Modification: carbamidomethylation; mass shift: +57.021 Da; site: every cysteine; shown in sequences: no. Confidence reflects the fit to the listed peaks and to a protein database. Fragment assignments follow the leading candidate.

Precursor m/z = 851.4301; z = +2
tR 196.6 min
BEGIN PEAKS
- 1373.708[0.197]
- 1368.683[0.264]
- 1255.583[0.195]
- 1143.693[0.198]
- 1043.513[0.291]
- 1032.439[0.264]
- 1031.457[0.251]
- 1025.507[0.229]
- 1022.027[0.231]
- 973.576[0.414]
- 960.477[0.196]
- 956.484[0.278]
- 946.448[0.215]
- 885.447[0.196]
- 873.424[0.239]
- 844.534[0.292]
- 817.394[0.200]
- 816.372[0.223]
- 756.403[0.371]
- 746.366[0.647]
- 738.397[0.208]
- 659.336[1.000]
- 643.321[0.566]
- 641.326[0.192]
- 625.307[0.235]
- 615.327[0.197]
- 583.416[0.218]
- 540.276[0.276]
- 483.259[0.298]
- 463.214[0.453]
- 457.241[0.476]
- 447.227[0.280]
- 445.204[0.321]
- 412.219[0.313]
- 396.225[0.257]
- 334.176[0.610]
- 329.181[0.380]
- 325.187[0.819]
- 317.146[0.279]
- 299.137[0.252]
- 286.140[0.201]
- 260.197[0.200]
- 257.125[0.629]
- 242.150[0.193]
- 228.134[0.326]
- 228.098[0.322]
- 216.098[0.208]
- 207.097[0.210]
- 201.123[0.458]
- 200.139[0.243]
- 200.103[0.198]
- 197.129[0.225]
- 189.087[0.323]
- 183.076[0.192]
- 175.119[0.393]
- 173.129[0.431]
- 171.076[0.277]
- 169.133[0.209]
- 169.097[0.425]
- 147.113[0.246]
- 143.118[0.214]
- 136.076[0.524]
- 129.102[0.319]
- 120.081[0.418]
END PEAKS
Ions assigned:
659.336	y7
325.187	int PVQ
746.366	y8
257.125	int QAG
643.321	b5
457.241	b4
201.123	b2
463.214	y5
173.129	a2
329.181	b3
756.403	b6
189.087	y2-H2O
445.204	y5-H2O
412.219	int SPVQ
1043.513	b9
317.146	y4-H2O
956.484	b8
540.276	int PVQAGS
396.225	int PVQA
625.307	b5-H2O
1025.507	b9-H2O
946.448	y10
207.097	y2
216.098	int AGS
738.397	b6-H2O
615.327	a5
885.447	b7
641.326	y7-H2O
Possible identities:
1) SLQQWLEASPVQAGST: 99%
Modifications: none | Calculated mass: 1700.8370 Da | Error: +5.1 ppm | Bond coverage: 10 of 15 | Order taken from the database: S1-L2, P10-V11, Q12-G14, S15-T16

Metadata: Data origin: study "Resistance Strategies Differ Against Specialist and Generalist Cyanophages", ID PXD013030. Sample conditions: organism: Synechococcus; treatment: cyanophage infection. Proteins were subjected to digestion with trypsin. Acquisition details: instrument Q Exactive, fragmentation HCD.